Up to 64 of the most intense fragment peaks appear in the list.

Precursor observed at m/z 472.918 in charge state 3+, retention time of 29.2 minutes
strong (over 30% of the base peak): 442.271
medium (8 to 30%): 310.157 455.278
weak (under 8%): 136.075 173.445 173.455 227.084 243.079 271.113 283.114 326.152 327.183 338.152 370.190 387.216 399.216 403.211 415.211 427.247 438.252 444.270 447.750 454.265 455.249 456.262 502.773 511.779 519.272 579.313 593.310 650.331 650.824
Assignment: HVGRPFISQYNV
Probability correct: 0.70
Precursor neutral mass: 1415.732 Da
Interpreted peaks: 511.779 (b_9^2+) | 136.075 (Imm-Y) | 502.773 (b_9-H2O^2+) | 593.310 (b_10^2+) | 447.750 (b_8^2+) | 650.331 (b_11^2+)

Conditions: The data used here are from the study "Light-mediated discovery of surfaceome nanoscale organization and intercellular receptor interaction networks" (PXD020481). Development of LUX-MS, a light-triggered singlet oxygen generator proximity-labelling method for mapping cell surface protein interactions. These runs are the in vitro calibration experiment: SOG-coupled human transferrin was illuminated or kept in the dark, with or without biocytin-hydrazide, to find the light-induced amino acid modifications and their capture by hydrazide. Experimental condition: organism: Homo sapiens; material: purified holo-transferrin coupled to thiorhodamine singlet oxygen generator; biocytin-hydrazide: 5 mM; method: nanoLC reversed phase C18, Orbitrap Fusion Lumos, data-dependent acquisition. Digestion of the proteins employed trypsin. Precursors were fragmented using HCD.